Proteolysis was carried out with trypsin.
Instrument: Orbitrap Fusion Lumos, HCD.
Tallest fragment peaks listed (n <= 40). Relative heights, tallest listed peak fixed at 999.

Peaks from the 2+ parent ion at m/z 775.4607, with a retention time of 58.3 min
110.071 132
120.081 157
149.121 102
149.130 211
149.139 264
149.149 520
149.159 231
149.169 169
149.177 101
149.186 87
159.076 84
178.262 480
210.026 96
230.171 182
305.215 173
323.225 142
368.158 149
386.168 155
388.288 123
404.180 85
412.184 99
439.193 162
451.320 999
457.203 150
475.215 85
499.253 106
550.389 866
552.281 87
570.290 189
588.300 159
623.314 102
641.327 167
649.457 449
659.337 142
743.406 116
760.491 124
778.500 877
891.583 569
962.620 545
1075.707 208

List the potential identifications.
ASGSTALAIEVVK[TMTpro] (99%)

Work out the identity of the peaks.
451.320 (y1) | 550.389 (y2) | 649.457 (y3) | 778.500 (y4) | 891.583 (y5) | 962.620 (y6) | 1075.707 (y7) | 159.076 (b2) | 404.180 (b5) | 475.215 (b6) | 588.300 (b7) | 659.337 (b8) | 760.491 (y4-H2O) | 386.168 (b5-H2O) | 457.203 (b6-H2O) | 570.290 (b7-H2O) | 641.327 (b8-H2O) | 305.215 (cleaved tag)

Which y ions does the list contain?
y1, y2, y3, y4, y5, y6 and y7.

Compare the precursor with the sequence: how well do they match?
The error is +1.3 ppm, given a calculated m/z of 775.4597.

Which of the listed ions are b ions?
b2, b5, b6, b7 and b8.